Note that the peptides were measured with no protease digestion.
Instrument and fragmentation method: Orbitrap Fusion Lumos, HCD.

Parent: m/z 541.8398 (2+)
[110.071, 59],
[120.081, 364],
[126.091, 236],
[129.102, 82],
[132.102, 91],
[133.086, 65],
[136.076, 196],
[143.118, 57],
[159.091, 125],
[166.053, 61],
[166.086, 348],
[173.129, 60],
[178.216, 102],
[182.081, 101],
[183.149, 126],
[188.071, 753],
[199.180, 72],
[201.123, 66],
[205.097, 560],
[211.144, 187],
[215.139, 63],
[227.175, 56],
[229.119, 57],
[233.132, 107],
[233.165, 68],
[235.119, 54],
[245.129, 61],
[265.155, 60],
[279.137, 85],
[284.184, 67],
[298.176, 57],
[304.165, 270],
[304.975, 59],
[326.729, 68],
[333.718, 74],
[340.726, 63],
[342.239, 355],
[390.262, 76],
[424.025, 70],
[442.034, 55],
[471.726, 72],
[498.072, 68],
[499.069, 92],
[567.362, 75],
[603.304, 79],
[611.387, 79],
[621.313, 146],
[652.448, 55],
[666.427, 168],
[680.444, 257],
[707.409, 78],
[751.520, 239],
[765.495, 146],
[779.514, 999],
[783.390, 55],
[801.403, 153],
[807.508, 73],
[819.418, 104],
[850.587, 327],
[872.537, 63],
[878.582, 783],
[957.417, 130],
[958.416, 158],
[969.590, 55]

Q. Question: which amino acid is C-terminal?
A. W = tryptophan.

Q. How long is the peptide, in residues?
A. Its length is 9 residues.

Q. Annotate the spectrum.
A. 159.091 [imm W]; 183.149 [a2]; 205.097 [y1]; 211.144 [b2]; 284.184 [b5^2]; 304.165 [y2]; 340.726 [b6^2]; 390.262 [b7^2]; 567.362 [b5]; 652.448 [a6]; 666.427 [PTRVIV internal]; 680.444 [b6]; 751.520 [a7]; 779.514 [b7]; 850.587 [a8]; 872.537 [y7]; 878.582 [b8]; 969.590 [y8]

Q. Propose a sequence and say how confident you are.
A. LPTRVIVVW 0.99

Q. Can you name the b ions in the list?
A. b2, b5, b6, b7 and b8.

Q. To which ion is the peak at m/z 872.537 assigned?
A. Peak at m/z 872.537, assigned y7: the last 7 residues (TRVIVVW), charge 1+.

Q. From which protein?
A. Zinc finger homeobox protein 3 (ZFHX3, Q15911), residues 2281 to 2289; it is shared, with other genes numbering 1.

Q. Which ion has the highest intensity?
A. Identity of m/z 779.514: b7 - the first 7 residues (LPTRVIV), charge 1+.